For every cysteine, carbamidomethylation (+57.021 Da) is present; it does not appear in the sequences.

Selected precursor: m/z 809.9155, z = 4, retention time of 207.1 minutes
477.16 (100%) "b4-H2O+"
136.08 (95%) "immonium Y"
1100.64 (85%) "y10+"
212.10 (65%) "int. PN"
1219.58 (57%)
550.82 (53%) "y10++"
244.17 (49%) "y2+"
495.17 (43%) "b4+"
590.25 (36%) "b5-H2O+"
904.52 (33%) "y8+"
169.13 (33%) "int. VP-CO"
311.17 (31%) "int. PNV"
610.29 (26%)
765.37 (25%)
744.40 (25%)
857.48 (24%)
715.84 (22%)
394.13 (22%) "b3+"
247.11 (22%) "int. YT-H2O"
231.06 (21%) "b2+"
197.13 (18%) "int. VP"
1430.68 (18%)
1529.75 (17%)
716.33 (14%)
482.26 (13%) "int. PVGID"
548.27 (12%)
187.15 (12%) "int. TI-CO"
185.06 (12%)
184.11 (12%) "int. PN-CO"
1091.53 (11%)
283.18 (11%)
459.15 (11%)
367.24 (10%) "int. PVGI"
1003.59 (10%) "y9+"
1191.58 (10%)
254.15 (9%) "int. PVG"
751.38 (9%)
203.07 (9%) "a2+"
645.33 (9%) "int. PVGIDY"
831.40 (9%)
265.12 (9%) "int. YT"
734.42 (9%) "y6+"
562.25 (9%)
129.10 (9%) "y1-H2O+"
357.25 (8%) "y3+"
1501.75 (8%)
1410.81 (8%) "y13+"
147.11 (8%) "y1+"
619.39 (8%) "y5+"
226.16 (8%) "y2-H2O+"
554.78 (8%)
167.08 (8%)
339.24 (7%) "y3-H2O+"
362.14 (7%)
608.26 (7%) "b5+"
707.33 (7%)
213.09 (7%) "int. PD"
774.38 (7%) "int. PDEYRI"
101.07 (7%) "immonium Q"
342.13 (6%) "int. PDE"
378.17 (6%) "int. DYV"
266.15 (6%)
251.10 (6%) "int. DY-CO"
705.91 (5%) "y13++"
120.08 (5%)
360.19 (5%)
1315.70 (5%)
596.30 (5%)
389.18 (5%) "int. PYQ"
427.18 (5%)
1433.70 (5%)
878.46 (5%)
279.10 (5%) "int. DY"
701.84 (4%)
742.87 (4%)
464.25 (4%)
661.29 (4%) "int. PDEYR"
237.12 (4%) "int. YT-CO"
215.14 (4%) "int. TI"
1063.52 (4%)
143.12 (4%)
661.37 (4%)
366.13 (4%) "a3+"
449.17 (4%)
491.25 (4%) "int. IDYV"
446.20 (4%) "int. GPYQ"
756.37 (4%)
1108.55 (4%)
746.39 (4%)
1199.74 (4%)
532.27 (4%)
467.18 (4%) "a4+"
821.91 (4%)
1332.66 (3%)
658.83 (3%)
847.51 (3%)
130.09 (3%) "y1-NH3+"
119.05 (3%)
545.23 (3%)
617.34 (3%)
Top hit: DDYTIPDEYRIGPYQPNVPVGIDYVIPK (confidence 99%)
Modifications: none | Formula: C150H222N34O46 | Intensity explained: 67%

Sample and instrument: Sampled organism(s): Homo sapiens. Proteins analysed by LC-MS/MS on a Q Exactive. The sample: method: Q Exactive, LC-MS/MS. Peptides were produced with trypsin as the protease. Fragment ions were generated by HCD.